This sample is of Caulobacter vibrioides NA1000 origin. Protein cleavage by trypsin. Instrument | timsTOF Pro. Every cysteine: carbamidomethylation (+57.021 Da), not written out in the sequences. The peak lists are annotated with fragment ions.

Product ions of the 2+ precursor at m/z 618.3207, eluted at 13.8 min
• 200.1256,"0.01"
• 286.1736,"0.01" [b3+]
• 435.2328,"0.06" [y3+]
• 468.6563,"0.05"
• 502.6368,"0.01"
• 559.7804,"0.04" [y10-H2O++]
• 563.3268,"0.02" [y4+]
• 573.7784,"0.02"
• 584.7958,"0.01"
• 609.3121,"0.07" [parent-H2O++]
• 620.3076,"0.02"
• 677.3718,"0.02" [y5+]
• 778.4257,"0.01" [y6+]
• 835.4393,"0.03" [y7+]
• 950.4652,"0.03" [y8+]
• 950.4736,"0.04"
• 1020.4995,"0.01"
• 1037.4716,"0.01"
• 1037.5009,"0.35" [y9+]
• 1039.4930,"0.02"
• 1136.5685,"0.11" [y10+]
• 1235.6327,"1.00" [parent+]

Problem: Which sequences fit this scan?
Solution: VVSDGTNKPYR
Confidence: near certain

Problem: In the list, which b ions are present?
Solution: b3.